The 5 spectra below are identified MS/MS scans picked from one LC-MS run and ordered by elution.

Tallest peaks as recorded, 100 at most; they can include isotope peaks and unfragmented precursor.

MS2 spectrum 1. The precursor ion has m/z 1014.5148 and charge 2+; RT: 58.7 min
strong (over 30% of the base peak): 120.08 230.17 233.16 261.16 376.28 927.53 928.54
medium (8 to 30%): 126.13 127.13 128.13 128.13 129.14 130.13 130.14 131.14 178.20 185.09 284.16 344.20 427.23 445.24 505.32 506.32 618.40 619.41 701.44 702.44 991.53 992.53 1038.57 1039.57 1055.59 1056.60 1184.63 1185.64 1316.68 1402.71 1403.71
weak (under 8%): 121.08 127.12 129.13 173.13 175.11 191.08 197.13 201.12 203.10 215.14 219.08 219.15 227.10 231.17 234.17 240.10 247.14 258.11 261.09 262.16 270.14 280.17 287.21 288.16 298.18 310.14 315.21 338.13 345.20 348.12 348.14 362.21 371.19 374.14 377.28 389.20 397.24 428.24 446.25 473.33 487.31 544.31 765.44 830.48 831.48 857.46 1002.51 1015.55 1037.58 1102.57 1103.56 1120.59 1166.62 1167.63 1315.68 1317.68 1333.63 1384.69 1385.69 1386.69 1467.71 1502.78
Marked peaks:
376.28 → y(1)+ +K[+229.1629]
505.32 → y(2)+ +E
618.40 → y(3)+ +L
765.44 → y(4)+ +M[+15.9949]
991.53 → y(6)+ +PE
261.16 → b(2)+ +FL
362.21 → b(3)+ +T
487.31 → y(2)-H2O+
701.44 → y(4)-CH4SO+
830.48 → y(5)-CH4SO+
927.53 → y(6)-CH4SO+
1055.59 → y(7)-CH4SO+
1102.57 → y(7)-NH3+
1184.63 → y(8)-CH4SO+
1315.68 → y(9)-CH4SO+
1402.71 → y(10)-CH4SO+
344.20 → b(3)-H2O+
445.24 → b(4)-H2O+
544.31 → b(5)-H2O+
233.16 → a(2)+
270.14 → TVS-H2O internal
288.16 → TVS internal
348.12 → SME internal
374.14 → PEM[+15.9949] internal
389.20 → TTVS internal
120.08 → F immonium
230.17 → cleaved tag
126.13 → reporter
127.12 → reporter
127.13 → reporter
128.13 → reporter
128.13 → reporter
129.13 → reporter
129.14 → reporter
130.13 → reporter
130.14 → reporter
131.14 → reporter
121.08 → F immonium 13C
231.17 → cleaved tag 13C
234.17 → a(2)+ 13C
262.16 → b(2)+ 13C
345.20 → b(3)-H2O+ 13C
377.28 → y(1)+ 13C
446.25 → b(4)-H2O+ 13C
506.32 → y(2)+ 13C
619.41 → y(3)+ 13C
702.44 → y(4)-CH4SO+ 13C
831.48 → y(5)-CH4SO+ 13C
928.54 → y(6)-CH4SO+ 13C
992.53 → y(6)+ 13C
1056.60 → y(7)-CH4SO+ 13C
1103.56 → y(7)-NH3+ 13C
1316.68 → y(9)-CH4SO+ 13C
1317.68 → y(9)-CH4SO+ 13C2
1403.71 → y(10)-CH4SO+ 13C
ID: FLTTVSMEQPEM[+15.9949]LEK[+229.1629] (near certain)
Organism: Mus musculus

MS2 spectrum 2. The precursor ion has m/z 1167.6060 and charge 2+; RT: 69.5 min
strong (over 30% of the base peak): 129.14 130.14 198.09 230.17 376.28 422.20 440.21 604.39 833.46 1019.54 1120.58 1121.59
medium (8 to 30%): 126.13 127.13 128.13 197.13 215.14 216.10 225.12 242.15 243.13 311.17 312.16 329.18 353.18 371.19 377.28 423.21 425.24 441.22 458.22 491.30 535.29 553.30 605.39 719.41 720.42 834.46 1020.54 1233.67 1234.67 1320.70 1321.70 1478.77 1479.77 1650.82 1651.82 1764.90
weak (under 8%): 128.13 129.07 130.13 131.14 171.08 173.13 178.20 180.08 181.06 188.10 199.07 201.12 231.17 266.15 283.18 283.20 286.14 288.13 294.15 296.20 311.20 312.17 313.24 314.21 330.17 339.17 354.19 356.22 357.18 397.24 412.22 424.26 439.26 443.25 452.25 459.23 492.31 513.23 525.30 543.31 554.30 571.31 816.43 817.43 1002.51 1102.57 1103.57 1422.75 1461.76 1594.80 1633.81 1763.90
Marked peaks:
376.28 → y(1)+ +K[+229.1629]
491.30 → y(2)+ +D
604.39 → y(3)+ +L
719.41 → y(4)+ +D
833.46 → y(5)+ +N
1019.54 → y(6)+ +W
1120.58 → y(7)+ +T
1233.67 → y(8)+ +I
1320.70 → y(9)+ +S
1478.77 → y(11)+ +GT
1650.82 → y(13)+ +GD
1763.90 → y(14)+ +L
243.13 → b(2)+ +EI
371.19 → b(3)+ +Q
458.22 → b(4)+ +S
571.31 → b(5)+ +L
816.43 → y(5)-NH3+
1002.51 → y(6)-NH3+
1102.57 → y(7)-H2O+
225.12 → b(2)-H2O+
353.18 → b(3)-H2O+
440.21 → b(4)-H2O+
553.30 → b(5)-H2O+
215.14 → a(2)+
543.31 → a(5)+
173.13 → SL-CO internal
188.10 → QS-CO internal
198.09 → QS-H2O internal
201.12 → SL internal
216.10 → QS internal
242.15 → IQ internal
286.14 → LGD internal
288.13 → TW internal
296.20 → SLL-H2O internal
311.17 → IQS-H2O internal
314.21 → SLL internal
329.18 → IQS internal
230.17 → cleaved tag
126.13 → reporter
127.13 → reporter
128.13 → reporter
128.13 → reporter
129.14 → reporter
130.13 → reporter
130.14 → reporter
131.14 → reporter
231.17 → cleaved tag 13C
312.17 → IQS-H2O internal 13C
354.19 → b(3)-H2O+ 13C
377.28 → y(1)+ 13C
441.22 → b(4)-H2O+ 13C
459.23 → b(4)+ 13C
492.31 → y(2)+ 13C
554.30 → b(5)-H2O+ 13C
605.39 → y(3)+ 13C
720.42 → y(4)+ 13C
817.43 → y(5)-NH3+ 13C
834.46 → y(5)+ 13C
1020.54 → y(6)+ 13C
1121.59 → y(7)+ 13C
1234.67 → y(8)+ 13C
1321.70 → y(9)+ 13C
1479.77 → y(11)+ 13C
ID: EIQSLLGDGTSITWNDLDK[+229.1629] (near certain)
Organism: Mus musculus

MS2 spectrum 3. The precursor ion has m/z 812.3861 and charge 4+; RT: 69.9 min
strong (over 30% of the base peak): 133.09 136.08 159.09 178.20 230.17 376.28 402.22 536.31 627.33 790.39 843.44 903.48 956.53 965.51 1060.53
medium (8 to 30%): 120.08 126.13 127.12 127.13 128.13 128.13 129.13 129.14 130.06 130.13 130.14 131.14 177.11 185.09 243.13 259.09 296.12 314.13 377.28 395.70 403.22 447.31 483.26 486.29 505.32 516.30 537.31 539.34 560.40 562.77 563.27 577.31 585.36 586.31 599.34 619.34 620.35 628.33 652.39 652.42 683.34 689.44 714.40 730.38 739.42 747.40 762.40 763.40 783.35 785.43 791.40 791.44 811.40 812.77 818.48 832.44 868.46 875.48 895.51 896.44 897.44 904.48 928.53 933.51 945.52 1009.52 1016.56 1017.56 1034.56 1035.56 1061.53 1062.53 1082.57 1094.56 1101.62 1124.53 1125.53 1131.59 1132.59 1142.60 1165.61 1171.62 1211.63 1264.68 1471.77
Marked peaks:
376.28 → y(1)+ +K[+229.1629]
536.31 → y(2)+ +C[+57.0215]
683.34 → y(3)+ +M[+15.9949]
1124.53 → y(7)+
562.77 → y(7)++
402.22 → b(2)+ +[+229.1629]-GD
627.33 → b(4)+ +PQ
790.39 → b(5)+ +Y
903.48 → b(6)+ +L
1016.56 → b(7)+ +L
1131.59 → b(8)+ +D
619.34 → y(3)-CH4SO+
747.40 → y(4)-CH4SO+
1060.53 → y(7)-CH4SO+
599.34 → a(4)+
762.40 → a(5)+
875.48 → a(6)+
296.12 → PSE-H2O internal
314.13 → PSE internal
730.38 → PQYLLD internal
136.08 → Y immonium
159.09 → W immonium
230.17 → cleaved tag
126.13 → reporter
127.12 → reporter
127.13 → reporter
128.13 → reporter
128.13 → reporter
129.13 → reporter
129.14 → reporter
130.13 → reporter
130.14 → reporter
131.14 → reporter
377.28 → y(1)+ 13C
403.22 → b(2)+ 13C
537.31 → y(2)+ 13C
563.27 → y(7)++ 13C
620.35 → y(3)-CH4SO+ 13C
628.33 → b(4)+ 13C
763.40 → a(5)+ 13C
791.40 → b(5)+ 13C
904.48 → b(6)+ 13C
1017.56 → b(7)+ 13C
1061.53 → y(7)-CH4SO+ 13C
1062.53 → y(7)-CH4SO+ 13C2
1125.53 → y(7)+ 13C
1132.59 → b(8)+ 13C
ID: [+229.1629]-GDPQYLLDSNTWIEEMPSEQM[+15.9949]C[+57.0215]K[+229.1629] selected as M+1 (near certain)

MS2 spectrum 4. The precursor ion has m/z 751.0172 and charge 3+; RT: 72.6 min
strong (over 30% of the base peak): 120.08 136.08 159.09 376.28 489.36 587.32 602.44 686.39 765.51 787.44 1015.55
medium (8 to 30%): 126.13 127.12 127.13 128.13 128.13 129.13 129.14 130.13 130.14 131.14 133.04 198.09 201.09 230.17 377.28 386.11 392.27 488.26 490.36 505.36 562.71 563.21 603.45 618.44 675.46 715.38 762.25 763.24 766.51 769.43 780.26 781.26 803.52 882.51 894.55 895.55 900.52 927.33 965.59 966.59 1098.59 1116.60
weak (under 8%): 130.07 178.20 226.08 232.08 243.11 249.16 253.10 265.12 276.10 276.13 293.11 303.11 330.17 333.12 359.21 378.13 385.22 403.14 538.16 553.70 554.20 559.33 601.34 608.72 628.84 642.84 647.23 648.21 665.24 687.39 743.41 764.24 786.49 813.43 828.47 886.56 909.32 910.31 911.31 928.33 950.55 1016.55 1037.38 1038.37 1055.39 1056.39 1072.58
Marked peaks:
376.28 → y(1)+ +K[+229.1629]
489.36 → y(2)+ +I
602.44 → y(3)+ +L
765.51 → y(4)+ +Y
894.55 → y(5)+ +E
965.59 → y(6)+ +A
243.11 → b(2)+ +QN
403.14 → b(3)+ +C[+57.0215]
665.24 → b(5)+ +FD
780.26 → b(6)+ +D
927.33 → b(7)+ +F
1055.39 → b(8)+ +Q
226.08 → b(2)-NH3+
386.11 → b(3)-NH3+
647.23 → b(5)-H2O+
648.21 → b(5)-NH3+
762.25 → b(6)-H2O+
909.32 → b(7)-H2O+
910.31 → b(7)-NH3+
1037.38 → b(8)-H2O+
201.09 → AE internal
232.08 → C[+57.0215]A internal
265.12 → EY-CO internal
276.13 → FQ internal
293.11 → EY internal
303.11 → C[+57.0215]AA internal
378.13 → FDD internal
538.16 → C[+57.0215]FDD internal
120.08 → F immonium
133.04 → C(cam) immonium
136.08 → Y immonium
230.17 → cleaved tag
126.13 → reporter
127.12 → reporter
127.13 → reporter
128.13 → reporter
128.13 → reporter
129.13 → reporter
129.14 → reporter
130.13 → reporter
130.14 → reporter
131.14 → reporter
377.28 → y(1)+ 13C
490.36 → y(2)+ 13C
603.45 → y(3)+ 13C
766.51 → y(4)+ 13C
781.26 → b(6)+ 13C
895.55 → y(5)+ 13C
911.31 → b(7)-NH3+ 13C
928.33 → b(7)+ 13C
966.59 → y(6)+ 13C
1056.39 → b(8)+ 13C
ID: QNC[+57.0215]FDDFQC[+57.0215]AAEYLIK[+229.1629] (near certain)
Organism: Mus musculus

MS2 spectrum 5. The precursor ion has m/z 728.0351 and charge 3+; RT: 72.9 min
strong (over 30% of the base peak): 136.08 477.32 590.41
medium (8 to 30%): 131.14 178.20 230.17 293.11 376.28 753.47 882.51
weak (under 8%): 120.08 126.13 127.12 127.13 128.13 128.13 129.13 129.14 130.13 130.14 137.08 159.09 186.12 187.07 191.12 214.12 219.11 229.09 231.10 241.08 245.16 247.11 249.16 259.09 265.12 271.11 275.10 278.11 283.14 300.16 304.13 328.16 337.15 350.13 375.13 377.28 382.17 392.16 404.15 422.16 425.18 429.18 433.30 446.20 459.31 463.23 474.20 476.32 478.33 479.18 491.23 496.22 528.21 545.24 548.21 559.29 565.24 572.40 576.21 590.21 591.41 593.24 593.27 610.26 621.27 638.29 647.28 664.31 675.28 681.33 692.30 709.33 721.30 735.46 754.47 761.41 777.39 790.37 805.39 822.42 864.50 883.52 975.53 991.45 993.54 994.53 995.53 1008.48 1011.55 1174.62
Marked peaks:
376.28 → y(1)+ +K[+229.1629]
477.32 → y(2)+ +T
590.41 → y(3)+ +I
753.47 → y(4)+ +Y
882.51 → y(5)+ +E
1011.55 → y(6)+ +E
1174.62 → y(7)+ +Y
219.11 → b(2)+ +AF
382.17 → b(3)+ +Y
496.22 → b(4)+ +N
610.26 → b(5)+ +N
709.33 → b(6)+ +V
822.42 → b(7)+ +L
1008.48 → b(9)+ +GE
459.31 → y(2)-H2O+
572.40 → y(3)-H2O+
735.46 → y(4)-H2O+
864.50 → y(5)-H2O+
993.54 → y(6)-H2O+
593.24 → b(5)-NH3+
692.30 → b(6)-NH3+
805.39 → b(7)-NH3+
991.45 → b(9)-NH3+
191.12 → a(2)+
681.33 → a(6)+
186.12 → NV-CO internal
187.07 → GE internal
214.12 → NV internal
229.09 → NN internal
231.10 → EE-CO internal
241.08 → EE-H2O internal
259.09 → EE internal
265.12 → EY-CO internal
275.10 → EY-H2O internal
278.11 → YN internal
293.11 → EY internal
300.16 → LGE internal
328.16 → NNV internal
350.13 → GEY internal
392.16 → YNN internal
404.15 → EYE-H2O internal
422.16 → EYE internal
425.18 → FYN internal
479.18 → GEYE internal
491.23 → YNNV internal
120.08 → F immonium
136.08 → Y immonium
230.17 → cleaved tag
126.13 → reporter
127.12 → reporter
127.13 → reporter
128.13 → reporter
128.13 → reporter
129.13 → reporter
129.14 → reporter
130.13 → reporter
130.14 → reporter
131.14 → reporter
137.08 → Y immonium 13C
377.28 → y(1)+ 13C
478.33 → y(2)+ 13C
591.41 → y(3)+ 13C
754.47 → y(4)+ 13C
883.52 → y(5)+ 13C
994.53 → y(6)-H2O+ 13C
995.53 → y(6)-H2O+ 13C2
ID: AFYNNVLGEYEEYITK[+229.1629] (near certain)
Organism: Mus musculus

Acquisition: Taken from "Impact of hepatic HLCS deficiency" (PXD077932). This sample is of Mus musculus origin. Experimental condition: run type: fraction series; material: liver; genotype: Hlcs floxed; time: 24 h fasted; tmt mix: eGFP-injected control and iCre-injected Hlcs liver knockout; fraction: 14. Cleaved with trypsin. These are HCD spectra acquired on Orbitrap Fusion Lumos.